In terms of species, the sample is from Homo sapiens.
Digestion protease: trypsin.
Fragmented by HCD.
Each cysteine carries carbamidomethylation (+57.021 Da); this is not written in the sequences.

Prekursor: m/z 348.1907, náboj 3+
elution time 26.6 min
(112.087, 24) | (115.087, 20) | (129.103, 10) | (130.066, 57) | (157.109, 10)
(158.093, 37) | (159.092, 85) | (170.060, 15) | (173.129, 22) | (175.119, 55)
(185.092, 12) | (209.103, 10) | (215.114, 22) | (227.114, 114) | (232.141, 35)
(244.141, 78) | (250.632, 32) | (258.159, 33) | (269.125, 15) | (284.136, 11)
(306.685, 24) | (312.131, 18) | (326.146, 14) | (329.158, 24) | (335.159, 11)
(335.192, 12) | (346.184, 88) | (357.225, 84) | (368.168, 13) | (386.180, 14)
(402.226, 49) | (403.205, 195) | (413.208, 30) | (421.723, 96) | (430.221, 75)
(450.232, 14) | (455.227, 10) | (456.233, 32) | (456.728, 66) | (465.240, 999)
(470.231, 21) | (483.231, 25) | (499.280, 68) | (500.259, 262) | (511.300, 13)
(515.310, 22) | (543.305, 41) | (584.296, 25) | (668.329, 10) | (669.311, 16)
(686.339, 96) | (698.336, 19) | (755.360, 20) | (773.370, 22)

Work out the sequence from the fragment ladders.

Since the precursor at m/z 348.1907 has charge 3+, its neutral mass is 1041.550 Da.

Beginning at water plus a proton (19.018), read the y ions from the C-terminus:
y1 175.119: +156.101 = R
y2 232.141: +57.022 = G
y3 346.184: +114.043 = N
y4 403.205: +57.021 = G
y5 500.259: +97.054 = P
y6 686.339: +186.080 = W
Difference between MH+ and the last y ion: 356.22 = an unassigned stretch

b-ion series, N-terminus onward, starting at 1.007 (a proton):
b 357.225: +356.218 = an unassigned stretch
b 543.305: +186.080 = W

Reading, N- to C-terminus: (356.218 Da)WPGNGR (unresolved stretches are given as masses).

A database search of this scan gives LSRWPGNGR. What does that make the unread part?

356.218 = LSR (calculated 356.217)
Peptide mass: 1041.547 Da (calculated).

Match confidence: 0.99
Assignments:
* 112.087 = R-NH3 immonium
* 157.109 = y1-H2O
* 158.093 = y1-NH3
* 159.092 = W immonium
* 173.129 = a2
* 175.119 = y1
* 215.114 = y2-NH3
* 232.141 = y2
* 244.141 = internal SR
* 250.632 = y5(2+)
* 269.125 = internal PGN
* 326.146 = internal PGNG
* 329.158 = y3-NH3
* 335.159 = y6-NH3(2+)
* 346.184 = y3
* 357.225 = b3
* 386.180 = y4-NH3
* 403.205 = y4
* 413.208 = y7-NH3(2+)
* 421.723 = y7(2+)
* 430.221 = internal SRW
* 456.233 = y8-H2O(2+)
* 456.728 = y8-NH3(2+)
* 465.240 = y8(2+)
* 483.231 = y5-NH3
* 500.259 = y5
* 515.310 = a4
* 543.305 = b4
* 669.311 = y6-NH3
* 686.339 = y6